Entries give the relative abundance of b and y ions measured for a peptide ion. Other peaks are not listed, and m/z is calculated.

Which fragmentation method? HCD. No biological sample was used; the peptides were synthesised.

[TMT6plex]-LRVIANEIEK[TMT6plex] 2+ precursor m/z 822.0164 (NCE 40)
1267.757=26 "b9"
1144.677=15 "y8"
1138.715=7 "b8"
1045.609=17 "y7"
1025.630=30 "b7"
932.525=28 "y6"
896.588=9 "b6"
861.488=16 "y5"
747.445=9 "y4"
650.893=4 "y9++"
618.402=33 "y3"
598.424=7 "b3"
513.319=7 "b7++"
505.318=27 "y2"
499.355=28 "b2"
376.276=100 "y1"
343.254=18 "b1"

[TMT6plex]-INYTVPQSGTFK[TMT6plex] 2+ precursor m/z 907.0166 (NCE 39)
1470.779=3 "y11"
1356.736=3 "y10"
1193.673=6 "y9"
1132.620=1 "b8"
1092.625=9 "y8"
1045.588=3 "b7"
993.557=100 "y7"
896.504=6 "y6"
820.477=45 "b5"
768.445=26 "y5"
721.408=87 "b4"
681.413=17 "y4"
624.392=9 "y3"
620.361=40 "b3"
523.344=23 "y2"
497.282=2 "y7++"
457.297=49 "b2"
376.276=39 "y1"
343.254=45 "b1"

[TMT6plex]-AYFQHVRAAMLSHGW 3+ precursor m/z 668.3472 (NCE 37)
975.525=3 "b6"
876.457=5 "b5"
871.462=6 "b13++"
802.932=95 "b12++"
759.416=69 "b11++"
739.398=18 "b4"
702.874=100 "b10++"
637.354=47 "b9++"
611.339=13 "b3"
601.835=8 "b8++"
566.317=19 "b7++"
488.266=6 "b6++"
486.210=5 "y4"
464.271=16 "b2"
438.732=14 "b5++"
399.178=25 "y3"
301.207=27 "b1"
262.119=23 "y2"
205.097=38 "y1"

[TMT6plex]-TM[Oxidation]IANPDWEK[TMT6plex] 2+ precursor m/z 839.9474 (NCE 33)
1201.641=5 "y8"
1174.576=2 "b8"
1088.557=20 "y7"
1017.520=22 "y6"
988.497=18 "b7"
903.477=67 "y5"
806.425=5 "y4"
776.417=32 "b5"
691.398=100 "y3"
662.374=18 "b4"
591.337=12 "b3"
505.318=20 "y2"
478.253=20 "b2"
376.276=55 "y1"
331.218=30 "b1"

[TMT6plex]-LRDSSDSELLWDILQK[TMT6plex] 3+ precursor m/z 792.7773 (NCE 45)
1345.716=4 "b10"
1232.632=11 "b9"
1119.548=46 "b8"
1031.609=6 "y6"
990.505=8 "b7"
903.473=41 "b6"
845.529=17 "y5"
730.502=13 "y4"
617.418=36 "y3"
616.820=21 "b9++"
614.382=7 "b3"
560.278=64 "b8++"
504.334=52 "y2"
499.355=5 "b2"
495.756=14 "b7++"
452.240=53 "b6++"
376.276=100 "y1"
343.254=44 "b1"
307.695=10 "b3++"

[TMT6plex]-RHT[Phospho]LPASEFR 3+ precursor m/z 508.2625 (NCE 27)
819.436=25 "y7"
706.352=91 "y6"
674.834=2 "b9++"
609.299=7 "y5"
601.300=31 "b8++"
410.222=3 "y7++"
409.218=11 "b4++"
386.271=7 "b1"
353.680=23 "y6++"
352.676=35 "b3++"
322.187=100 "y2"
262.169=11 "b2++"
226.119=4 "y3++"
193.639=3 "b1++"
175.119=21 "y1"

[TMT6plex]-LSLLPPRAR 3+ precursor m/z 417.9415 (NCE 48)
709.447=1 "y6"
656.454=2 "b4"
596.363=8 "y5"
543.370=18 "b3"
499.310=6 "y4"
430.286=100 "b2"
343.254=47 "b1"
298.685=10 "y5++"
250.159=5 "y4++"
246.156=12 "y2"
175.119=24 "y1"